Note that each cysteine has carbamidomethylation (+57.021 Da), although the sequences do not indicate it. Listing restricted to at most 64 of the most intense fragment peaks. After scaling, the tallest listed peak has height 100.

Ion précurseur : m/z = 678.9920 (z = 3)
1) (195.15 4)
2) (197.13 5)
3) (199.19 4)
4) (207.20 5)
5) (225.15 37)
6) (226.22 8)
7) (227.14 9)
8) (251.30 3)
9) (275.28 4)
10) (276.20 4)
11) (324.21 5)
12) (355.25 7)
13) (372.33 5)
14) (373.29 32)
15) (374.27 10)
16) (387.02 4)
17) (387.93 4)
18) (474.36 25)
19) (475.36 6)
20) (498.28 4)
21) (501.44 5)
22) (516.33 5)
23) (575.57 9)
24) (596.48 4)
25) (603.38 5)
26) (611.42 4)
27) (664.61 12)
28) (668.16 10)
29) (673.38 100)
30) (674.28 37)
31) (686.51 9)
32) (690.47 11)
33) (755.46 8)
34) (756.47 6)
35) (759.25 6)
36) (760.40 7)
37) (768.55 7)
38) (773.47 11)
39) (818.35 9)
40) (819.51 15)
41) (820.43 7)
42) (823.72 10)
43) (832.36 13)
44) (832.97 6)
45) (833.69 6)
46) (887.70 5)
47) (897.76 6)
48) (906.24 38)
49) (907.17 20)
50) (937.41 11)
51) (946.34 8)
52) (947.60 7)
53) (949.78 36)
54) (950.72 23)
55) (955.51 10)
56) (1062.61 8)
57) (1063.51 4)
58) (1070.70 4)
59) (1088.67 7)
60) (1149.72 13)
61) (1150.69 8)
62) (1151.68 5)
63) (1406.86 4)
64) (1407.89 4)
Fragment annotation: {"276.20": "y2 +EK", "373.29": "y3 +P", "474.36": "y4 +T", "603.38": "y5 +E", "690.47": "y6 +S", "819.51": "y7 +E", "947.60": "y8 +K", "1062.61": "y9 +D", "1149.72": "y10 +S", "575.57": "y10 2+", "1406.86": "y13 +GSL", "760.40": "y14 2+ +L", "906.24": "y17 2+ +FGS", "949.78": "y18 2+ +S", "225.15": "b2 +HS", "372.33": "b3 +F", "516.33": "b5 +GS", "686.51": "b7 +LG", "773.47": "b8 +S", "1088.67": "b11 +LSD", "207.20": "b2-H2O", "498.28": "b5-H2O", "611.42": "b6-H2O", "755.46": "b8-H2O", "955.51": "b10-H2O", "664.61": "b13-H2O 2+", "197.13": "a2", "823.72": "y16-H2O 2+ or b16-NH3 2+", "832.36": "y16 2+ or b16 2+", "374.27": "y3 M+1", "475.36": "y4 M+1", "820.43": "y7 M+1", "1063.51": "y9 M+1", "1150.69": "y10 M+1", "1407.89": "y13 M+1"}
Top candidate: HSFGSLGSLSDKESETPEK
Probability: 0.99
Could also be: none found
Mass error: -0.0 ppm
Bonds covered: 16 of 18
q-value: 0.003
Protein's organism: Homo sapiens
Neutral mass: 2033.954 Da
Order not fixed by the main ion series: G4-S5, E18-K19

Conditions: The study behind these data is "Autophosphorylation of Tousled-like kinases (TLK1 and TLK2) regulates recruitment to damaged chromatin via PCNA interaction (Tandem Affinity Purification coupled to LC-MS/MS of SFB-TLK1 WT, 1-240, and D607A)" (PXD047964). The sample originates from Homo sapiens. Sample details: strain: HEK293T; material: cells; treatment: tandem affinity purification with SFB-TLK1 bait; extract: streptavidin and S-protein affinity purified complexes. Proteins were subjected to digestion with trypsin. Instrument: Orbitrap Fusion Lumos. Low-resolution MS/MS; allow 0.5 m/z on fragment masses.